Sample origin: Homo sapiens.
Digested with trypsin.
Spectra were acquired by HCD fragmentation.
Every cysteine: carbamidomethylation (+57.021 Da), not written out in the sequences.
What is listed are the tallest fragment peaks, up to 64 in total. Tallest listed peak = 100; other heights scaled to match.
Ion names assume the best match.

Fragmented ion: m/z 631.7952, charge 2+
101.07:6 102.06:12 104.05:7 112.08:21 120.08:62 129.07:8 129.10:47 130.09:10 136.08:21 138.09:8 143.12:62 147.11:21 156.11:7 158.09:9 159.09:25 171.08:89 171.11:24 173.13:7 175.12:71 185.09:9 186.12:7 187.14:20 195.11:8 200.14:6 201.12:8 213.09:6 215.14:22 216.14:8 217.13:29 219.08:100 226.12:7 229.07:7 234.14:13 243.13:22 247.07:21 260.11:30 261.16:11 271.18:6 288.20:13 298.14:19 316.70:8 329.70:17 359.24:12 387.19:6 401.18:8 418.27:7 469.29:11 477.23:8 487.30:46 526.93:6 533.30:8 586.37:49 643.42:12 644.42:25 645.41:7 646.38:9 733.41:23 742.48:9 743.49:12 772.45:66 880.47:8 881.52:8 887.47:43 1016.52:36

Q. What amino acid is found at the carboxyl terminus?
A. R, that is, arginine.

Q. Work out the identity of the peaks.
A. 175.12 y1, 288.20 y2, 359.24 y3, 487.30 y4, 586.37 y5, 772.45 y6, 887.47 y7, 1016.52 y8, 247.07 b2, 158.09 y1-NH3, 271.18 y2-NH3, 469.29 y4-H2O, 229.07 b2-H2O, 219.08 a2, 401.18 internal DWV, 101.07 Imm-Q, 102.06 Imm-E, 104.05 Imm-M, 159.09 Imm-W

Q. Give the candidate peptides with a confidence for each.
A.
  DMEDWVQAIR (confidence 0.99)